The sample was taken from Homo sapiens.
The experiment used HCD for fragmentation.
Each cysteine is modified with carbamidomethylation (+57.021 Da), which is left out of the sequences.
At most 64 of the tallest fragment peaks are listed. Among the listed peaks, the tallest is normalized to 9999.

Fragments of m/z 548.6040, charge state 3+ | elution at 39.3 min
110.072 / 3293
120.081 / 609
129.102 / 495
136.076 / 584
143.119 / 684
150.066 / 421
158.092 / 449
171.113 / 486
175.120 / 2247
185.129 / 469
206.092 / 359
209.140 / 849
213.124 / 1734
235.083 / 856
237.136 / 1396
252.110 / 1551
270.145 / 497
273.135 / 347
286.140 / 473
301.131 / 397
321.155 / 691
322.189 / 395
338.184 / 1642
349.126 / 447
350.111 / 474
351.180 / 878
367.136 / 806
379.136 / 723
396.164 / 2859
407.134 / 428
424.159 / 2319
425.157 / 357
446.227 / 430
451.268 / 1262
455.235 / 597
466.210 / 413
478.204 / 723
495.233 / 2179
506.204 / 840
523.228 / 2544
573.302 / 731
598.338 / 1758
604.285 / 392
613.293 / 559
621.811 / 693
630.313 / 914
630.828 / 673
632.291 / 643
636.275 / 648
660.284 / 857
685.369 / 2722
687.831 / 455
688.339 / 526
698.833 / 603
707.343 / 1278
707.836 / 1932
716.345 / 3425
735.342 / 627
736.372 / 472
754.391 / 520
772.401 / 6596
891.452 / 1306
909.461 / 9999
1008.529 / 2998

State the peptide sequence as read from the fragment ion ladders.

The precursor m/z of 548.6040 at charge 3+ translates to a neutral mass of 1642.790 Da.

For the y series, read from the C-terminus and start from water plus a proton (19.018):
y1 175.120: +156.102 = R
y2 338.184: +163.064 = Y
y3 451.268: +113.084 = L/I
y4 598.338: +147.070 = F
y5 685.369: +87.031 = S
y6 772.401: +87.032 = S
y7 909.461: +137.060 = H
y8 1008.529: +99.068 = V
How far from the last y ion to MH+? 635.27 = a gap of unknown composition

For the b series, read from the N-terminus and start from a proton (1.007):
b 213.124: +212.117 = a gap of unknown composition
b 270.145: +57.021 = G
b 636.275: +366.130 = a gap of unknown composition
b 735.342: +99.067 = V

Partial sequence: [212.117]G[366.130]VHSSFLYR. L = Leu or Ile.

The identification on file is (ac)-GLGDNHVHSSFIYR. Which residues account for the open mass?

212.117 Da is (ac)-GL, whose residues add up to 212.116.
366.130 Da is DNH, whose residues add up to 366.129.
Peptide mass: 1642.785 Da (calculated).

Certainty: 0.99
Ion assignments: 110.07: immonium H | 120.08: immonium F | 136.08: immonium Y | 143.12: LG-CO internal | 158.09: y1-NH3 | 171.11: LG internal | 175.12: y1 | 185.13: a2 | 209.14: HV-CO internal | 213.12: b2 | 237.14: HV internal | 252.11: NH internal | 270.15: b3 | 286.14: LGD internal | 321.16: y2-NH3 | 338.18: y2 | 351.18: NHV internal | 367.14: DNH internal | 424.16: GDNH internal | 446.23: y7-H2O^2+ | 451.27: y3 | 455.24: y7^2+ | 466.21: DNHV internal | 573.30: y9^2+ | 598.34: y4 | 621.81: y10-NH3^2+ | 636.28: b6 | 685.37: y5 | 687.83: y11^2+ | 688.34: y11^2+ isotope | 707.34: y12-H2O^2+ | 707.84: y12-NH3^2+ | 716.35: y12^2+ | 735.34: b7 | 754.39: y6-H2O | 772.40: y6 | 891.45: y7-H2O | 909.46: y7 | 1008.53: y8